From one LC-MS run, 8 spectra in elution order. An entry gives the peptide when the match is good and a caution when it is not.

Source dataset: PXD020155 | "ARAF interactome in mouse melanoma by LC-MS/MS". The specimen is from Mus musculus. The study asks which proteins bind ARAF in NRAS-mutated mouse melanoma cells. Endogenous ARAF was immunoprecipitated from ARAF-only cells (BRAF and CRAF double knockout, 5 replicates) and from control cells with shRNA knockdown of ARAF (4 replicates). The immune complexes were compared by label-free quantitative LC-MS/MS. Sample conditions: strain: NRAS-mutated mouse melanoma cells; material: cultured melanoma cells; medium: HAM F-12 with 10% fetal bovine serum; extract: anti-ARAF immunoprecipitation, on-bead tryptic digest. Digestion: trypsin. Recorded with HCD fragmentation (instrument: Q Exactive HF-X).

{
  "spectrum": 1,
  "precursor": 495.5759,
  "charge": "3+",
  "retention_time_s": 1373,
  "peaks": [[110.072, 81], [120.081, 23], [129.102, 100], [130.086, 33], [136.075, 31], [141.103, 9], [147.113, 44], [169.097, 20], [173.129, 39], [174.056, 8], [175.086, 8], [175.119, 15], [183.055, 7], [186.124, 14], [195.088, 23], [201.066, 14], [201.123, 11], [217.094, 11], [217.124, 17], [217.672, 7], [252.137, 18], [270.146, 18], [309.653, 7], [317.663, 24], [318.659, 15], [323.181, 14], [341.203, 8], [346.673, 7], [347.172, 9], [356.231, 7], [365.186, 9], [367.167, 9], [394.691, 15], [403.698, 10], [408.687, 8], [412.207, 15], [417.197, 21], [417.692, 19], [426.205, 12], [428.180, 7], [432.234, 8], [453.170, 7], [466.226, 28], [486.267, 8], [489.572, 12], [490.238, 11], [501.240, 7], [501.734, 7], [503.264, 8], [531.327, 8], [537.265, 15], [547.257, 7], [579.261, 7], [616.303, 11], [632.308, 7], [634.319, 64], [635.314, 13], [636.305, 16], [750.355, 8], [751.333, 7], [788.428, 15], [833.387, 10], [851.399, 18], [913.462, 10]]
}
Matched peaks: 147.113 y1; 365.186 y2; 466.226 y3; 537.265 y4; 634.319 y5; 317.663 y5^2; 195.088 b2; 323.181 b3; 636.305 b6; 318.659 b6^2; 750.355 b7; 851.399 b8; 426.205 b8^2; 129.102 y1-H2O; 130.086 y1-NH3; 347.172 y2-H2O; 616.303 y5-H2O; 503.264 b5-H2O; 252.137 b5-H2O^2; 309.653 b6-H2O^2; 367.167 b7-NH3^2; 833.387 b8-H2O; 417.197 b8-H2O^2; 417.692 b8-NH3^2; 501.240 b10-H2O^2; 501.734 b10-NH3^2; 489.572 precursor-H2O^3; 141.103 int(PA-CO); 169.097 int(PA); 186.124 int(GK); 270.146 int(TPA); 428.180 int(PTDN); 110.072 H immonium
Top candidate: HGKPTDNTPATW(+31.99)K
Match confidence: 0.90
Close rivals: none
Protein match: H/ACA ribonucleoprotein complex subunit DKC1 (Dkc1, Q9ESX5); Protein's organism: Mus musculus; Precursor neutral mass: 1483.706 Da; Order not fixed by the main ion series: H1-G2, P4-D6

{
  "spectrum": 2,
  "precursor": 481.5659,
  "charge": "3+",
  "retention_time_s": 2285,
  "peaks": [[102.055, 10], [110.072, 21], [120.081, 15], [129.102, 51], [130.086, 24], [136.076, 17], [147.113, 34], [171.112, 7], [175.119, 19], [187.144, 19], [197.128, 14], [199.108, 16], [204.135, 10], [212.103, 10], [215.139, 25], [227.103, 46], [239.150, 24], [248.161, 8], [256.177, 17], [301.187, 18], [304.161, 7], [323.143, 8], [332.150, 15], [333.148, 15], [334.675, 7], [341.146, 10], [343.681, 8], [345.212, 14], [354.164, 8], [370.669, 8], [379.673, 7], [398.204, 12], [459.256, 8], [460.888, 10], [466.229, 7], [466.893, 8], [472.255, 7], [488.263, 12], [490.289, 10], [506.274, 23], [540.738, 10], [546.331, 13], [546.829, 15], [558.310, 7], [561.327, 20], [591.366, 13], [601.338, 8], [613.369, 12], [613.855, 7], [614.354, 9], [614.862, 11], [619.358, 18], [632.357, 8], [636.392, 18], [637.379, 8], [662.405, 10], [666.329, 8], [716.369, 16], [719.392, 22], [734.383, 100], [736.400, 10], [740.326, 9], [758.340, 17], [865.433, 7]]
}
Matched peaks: 147.113 y1; 248.161 y2; 345.212 y3; 459.256 y4; 256.177 b2; 506.274 b4; 619.358 b5; 758.340 b6; 379.673 b6^2; 129.102 y1-H2O; 130.086 y1-NH3; 239.150 b2-NH3; 120.081 b2-NH3^2; 488.263 b4-H2O; 601.338 b5-H2O; 740.326 b6-H2O; 370.669 b6-H2O^2; 540.738 b9-H2O^2; 591.366 a5; 341.146 int(PEN); 102.055 E immonium; 136.076 Y immonium
Top candidate: VRYSLDPENPTK plus an aluminium ion in place of three protons (+23.958 Da), site not determined
Match confidence: 0.90
Close rivals: none
Protein match: Large ribosomal subunit protein uL22 (Rpl17, Q9CPR4); Protein's organism: Mus musculus; Precursor neutral mass: 1441.676 Da

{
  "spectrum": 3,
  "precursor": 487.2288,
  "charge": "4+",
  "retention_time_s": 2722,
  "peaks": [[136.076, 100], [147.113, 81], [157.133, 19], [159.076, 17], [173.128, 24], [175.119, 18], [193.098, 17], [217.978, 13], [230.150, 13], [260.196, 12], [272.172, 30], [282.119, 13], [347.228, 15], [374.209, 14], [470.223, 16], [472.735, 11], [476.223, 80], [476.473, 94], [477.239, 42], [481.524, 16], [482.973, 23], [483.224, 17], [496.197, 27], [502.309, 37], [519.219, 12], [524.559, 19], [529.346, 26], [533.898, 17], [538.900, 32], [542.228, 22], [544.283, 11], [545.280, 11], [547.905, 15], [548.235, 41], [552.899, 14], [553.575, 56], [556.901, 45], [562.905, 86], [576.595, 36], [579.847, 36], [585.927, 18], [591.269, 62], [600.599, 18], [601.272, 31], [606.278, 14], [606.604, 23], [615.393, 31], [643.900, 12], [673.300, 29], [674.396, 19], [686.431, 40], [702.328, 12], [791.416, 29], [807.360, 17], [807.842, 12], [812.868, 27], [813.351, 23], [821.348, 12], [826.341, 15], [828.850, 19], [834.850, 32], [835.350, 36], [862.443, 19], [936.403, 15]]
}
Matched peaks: 147.113 y1; 260.196 y2; 347.228 y3; 159.076 b2; 834.850 b16-H2O^2; 482.973 precursor-NH3^4; 136.076 Y immonium; 483.224 precursor-NH3^4 13C; 835.350 b16-H2O^2 13C
Top candidate: TGYGEINGNAGEREISLK plus a calcium ion in place of two protons (+37.947 Da), site not determined
Match confidence: 0.40
Close rivals: none
Precursor neutral mass: 1944.886 Da

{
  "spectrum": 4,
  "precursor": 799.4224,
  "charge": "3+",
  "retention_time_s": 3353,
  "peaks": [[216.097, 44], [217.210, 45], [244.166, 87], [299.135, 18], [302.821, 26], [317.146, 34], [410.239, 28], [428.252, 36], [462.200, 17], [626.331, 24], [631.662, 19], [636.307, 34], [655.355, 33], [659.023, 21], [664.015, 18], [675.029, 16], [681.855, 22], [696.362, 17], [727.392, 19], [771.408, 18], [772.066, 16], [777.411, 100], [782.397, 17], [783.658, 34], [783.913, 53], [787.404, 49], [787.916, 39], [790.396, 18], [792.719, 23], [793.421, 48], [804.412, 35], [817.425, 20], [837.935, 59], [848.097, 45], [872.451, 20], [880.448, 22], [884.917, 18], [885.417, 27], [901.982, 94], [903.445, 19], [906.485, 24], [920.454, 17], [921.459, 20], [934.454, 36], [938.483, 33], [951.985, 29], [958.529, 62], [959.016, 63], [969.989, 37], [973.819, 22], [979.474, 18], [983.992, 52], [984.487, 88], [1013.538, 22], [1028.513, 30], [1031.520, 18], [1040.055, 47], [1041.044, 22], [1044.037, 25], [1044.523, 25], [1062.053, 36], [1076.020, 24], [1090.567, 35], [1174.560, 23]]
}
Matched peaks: 906.485 y8; 787.404 y14^2; 837.935 y15^2; 901.982 y16^2; 958.529 y17^2; 1040.055 y18^2; 727.392 y19^3; 216.097 b2; 317.146 b3; 299.135 b3-H2O; 462.200 b4-H2O
Top candidate: TNTYIKTPVRGEEPVFMVTGR with an M+1 precursor
Match confidence: 0.90
Close rivals: none
Protein match: Mex3 RNA binding family member A (Mex3a, G3UYU0); Protein's organism: Mus musculus; Precursor neutral mass: 2395.245 Da (M+1 peak); Order not fixed by the main ion series: T1-N2, P8-E13, P14-R21

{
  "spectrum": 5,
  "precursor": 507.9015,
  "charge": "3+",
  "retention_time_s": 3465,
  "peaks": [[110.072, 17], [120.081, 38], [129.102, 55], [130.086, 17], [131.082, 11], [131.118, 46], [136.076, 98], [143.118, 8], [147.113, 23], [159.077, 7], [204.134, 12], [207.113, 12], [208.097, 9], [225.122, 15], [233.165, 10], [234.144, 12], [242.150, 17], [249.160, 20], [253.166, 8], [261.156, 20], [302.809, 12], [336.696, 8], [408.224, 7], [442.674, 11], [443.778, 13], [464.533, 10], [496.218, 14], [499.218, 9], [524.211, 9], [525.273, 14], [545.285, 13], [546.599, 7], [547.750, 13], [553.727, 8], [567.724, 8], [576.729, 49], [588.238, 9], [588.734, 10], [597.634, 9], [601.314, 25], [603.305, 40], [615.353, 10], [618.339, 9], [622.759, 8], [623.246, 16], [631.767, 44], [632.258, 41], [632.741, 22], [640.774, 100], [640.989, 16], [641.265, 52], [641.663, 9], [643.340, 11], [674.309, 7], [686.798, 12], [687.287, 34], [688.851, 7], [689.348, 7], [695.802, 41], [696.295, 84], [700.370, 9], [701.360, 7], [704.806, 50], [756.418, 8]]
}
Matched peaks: 147.113 y1; 234.144 y2; 525.273 y4; 547.750 y9^2; 640.774 y11^2; 704.806 y12^2; 242.150 b2; 129.102 y1-H2O; 130.086 y1-NH3; 631.767 y11-H2O^2; 632.258 y11-NH3^2; 695.802 y12-H2O^2; 696.295 y12-NH3^2; 225.122 b2-NH3; 120.081 F immonium; 136.076 Y immonium
Top candidate: LQGEVVAFDYQSK with a calcium ion in place of two protons (+37.947 Da) (unlocalised)
Match confidence: 0.90
Close rivals: none
Protein match: Protein LSM12 (Lsm12, Q9D0R8); Protein's organism: Mus musculus; Precursor neutral mass: 1520.683 Da

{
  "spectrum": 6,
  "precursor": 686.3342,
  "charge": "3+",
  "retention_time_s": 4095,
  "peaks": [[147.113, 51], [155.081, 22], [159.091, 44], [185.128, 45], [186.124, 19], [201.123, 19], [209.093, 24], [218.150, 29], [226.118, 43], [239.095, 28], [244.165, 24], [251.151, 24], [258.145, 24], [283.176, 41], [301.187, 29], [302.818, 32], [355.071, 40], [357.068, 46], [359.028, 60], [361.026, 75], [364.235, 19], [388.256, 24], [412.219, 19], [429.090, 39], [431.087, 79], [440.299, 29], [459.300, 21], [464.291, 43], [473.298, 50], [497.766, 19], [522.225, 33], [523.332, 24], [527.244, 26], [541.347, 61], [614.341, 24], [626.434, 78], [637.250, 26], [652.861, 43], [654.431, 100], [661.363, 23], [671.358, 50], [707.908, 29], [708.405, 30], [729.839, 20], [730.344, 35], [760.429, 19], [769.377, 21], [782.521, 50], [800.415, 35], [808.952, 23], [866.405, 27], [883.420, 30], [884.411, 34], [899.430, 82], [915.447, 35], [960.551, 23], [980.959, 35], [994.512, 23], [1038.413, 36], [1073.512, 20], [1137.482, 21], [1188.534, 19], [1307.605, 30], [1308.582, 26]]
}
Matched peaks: 147.113 y1; 218.150 y2; 388.256 y4; 800.415 y8; 915.447 y9; 1073.512 y11; 1188.534 y12; 729.839 y15^2; 185.128 b2; 201.123 y2-NH3; 159.091 W immonium; 730.344 y15^2 13C
Top candidate: LAVWEAAQN(+0.98)GTDEGPEGLAK
Match confidence: 0.98
Close rivals: none
Protein match: Ubiquitin-associated protein 2 (Ubap2, Q91VX2); Protein's organism: Mus musculus; Precursor neutral mass: 2055.981 Da; Order not fixed by the main ion series: L1-A2, V3-E5, A6-Q8, G10-T11, E13-E16, G17-L18

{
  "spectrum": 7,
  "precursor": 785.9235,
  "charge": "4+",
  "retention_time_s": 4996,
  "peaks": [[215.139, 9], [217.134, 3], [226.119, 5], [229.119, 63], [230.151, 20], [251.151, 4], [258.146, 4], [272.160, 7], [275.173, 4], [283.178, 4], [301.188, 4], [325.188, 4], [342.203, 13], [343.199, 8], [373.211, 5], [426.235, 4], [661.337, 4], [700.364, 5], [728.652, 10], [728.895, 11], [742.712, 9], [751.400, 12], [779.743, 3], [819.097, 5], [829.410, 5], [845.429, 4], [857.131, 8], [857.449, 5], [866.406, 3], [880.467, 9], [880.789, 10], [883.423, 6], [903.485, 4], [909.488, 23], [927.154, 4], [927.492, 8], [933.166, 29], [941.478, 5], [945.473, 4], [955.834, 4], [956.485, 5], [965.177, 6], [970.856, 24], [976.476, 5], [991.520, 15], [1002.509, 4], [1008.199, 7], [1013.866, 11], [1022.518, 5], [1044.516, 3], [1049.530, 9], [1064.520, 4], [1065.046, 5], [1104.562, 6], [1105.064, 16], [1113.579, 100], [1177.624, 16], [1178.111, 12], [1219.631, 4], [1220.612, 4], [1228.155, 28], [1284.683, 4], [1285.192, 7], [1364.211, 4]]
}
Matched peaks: 275.173 y2; 751.400 y6; 1022.518 y8; 991.520 y16^2; 661.337 y16^3; 1065.046 y17^2; 1113.579 y18^2; 742.712 y18^3; 1177.624 y19^2; 1228.155 y20^2; 819.097 y20^3; 1284.683 y21^2; 880.467 y22^3; 909.488 y23^3; 933.166 y24^3; 970.856 y25^3; 1013.866 y26^3; 229.119 b2; 342.203 b3; 258.146 y2-NH3; 1104.562 y18-H2O^2; 1105.064 y18-NH3^2; 1219.631 y20-NH3^2; 215.139 int(IT); 230.151 int(TK); 272.160 int(IAS); 343.199 int(IASA); 373.211 int(SAIT); 1285.192 y21^2 13C
Top candidate: VEIASAITKPFPFLMSLRDRDFISEQK with an M+2 precursor
Match confidence: 0.99
Close rivals: none
Precursor neutral mass: 3139.665 Da (M+2 peak); Order not fixed by the main ion series: P12-D19, R20-D21, F22-E25, Q26-K27

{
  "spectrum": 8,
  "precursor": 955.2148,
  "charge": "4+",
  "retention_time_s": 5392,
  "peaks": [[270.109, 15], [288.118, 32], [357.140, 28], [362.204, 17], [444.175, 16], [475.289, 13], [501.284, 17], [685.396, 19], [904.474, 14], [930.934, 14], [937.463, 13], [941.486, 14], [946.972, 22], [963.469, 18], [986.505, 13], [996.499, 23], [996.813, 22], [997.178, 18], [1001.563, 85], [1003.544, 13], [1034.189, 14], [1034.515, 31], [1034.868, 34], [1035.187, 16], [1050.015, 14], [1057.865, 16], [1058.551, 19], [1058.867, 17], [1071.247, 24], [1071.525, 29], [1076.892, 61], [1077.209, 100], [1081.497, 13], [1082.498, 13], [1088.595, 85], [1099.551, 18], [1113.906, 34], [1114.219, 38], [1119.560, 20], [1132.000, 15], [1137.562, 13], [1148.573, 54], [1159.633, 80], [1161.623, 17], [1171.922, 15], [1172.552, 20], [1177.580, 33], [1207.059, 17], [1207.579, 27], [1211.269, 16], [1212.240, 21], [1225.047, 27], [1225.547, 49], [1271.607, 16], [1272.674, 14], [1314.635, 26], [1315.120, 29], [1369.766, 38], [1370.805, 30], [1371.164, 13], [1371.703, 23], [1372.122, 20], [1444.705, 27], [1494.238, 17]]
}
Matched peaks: 362.204 y4; 475.289 y5; 1001.563 y10; 501.284 y10^2; 1088.595 y11; 1159.633 y12; 1369.766 y14; 685.396 y14^2; 1207.059 y22^2; 1314.635 y24^2; 1371.164 y25^2; 1444.705 y26^2; 1494.238 y27^2; 996.499 y27^3; 1034.189 y28^3; 1057.865 y29^3; 1076.892 y30^3; 1119.560 y31^3; 1148.573 y32^3; 1177.580 y33^3; 1211.269 y34^3; 937.463 y35^4; 288.118 b3; 963.469 b18^2; 1225.047 b22^2; 270.109 b3-H2O; 357.140 b4-H2O; 444.175 b5-H2O; 1034.515 y28^3 13C; 1225.547 b22^2 13C
Top candidate: ADTSSQGALVFLSKDYEIENQNPLASPTNTLLGSAK and a calcium ion in place of two protons (+37.947 Da), position not fixed by the fragments
Match confidence: 0.90
Close rivals: none
Protein match: FMR1-interacting protein NUFIP2 (Nufip2, Q5F2E7); Protein's organism: Mus musculus; Precursor neutral mass: 3816.830 Da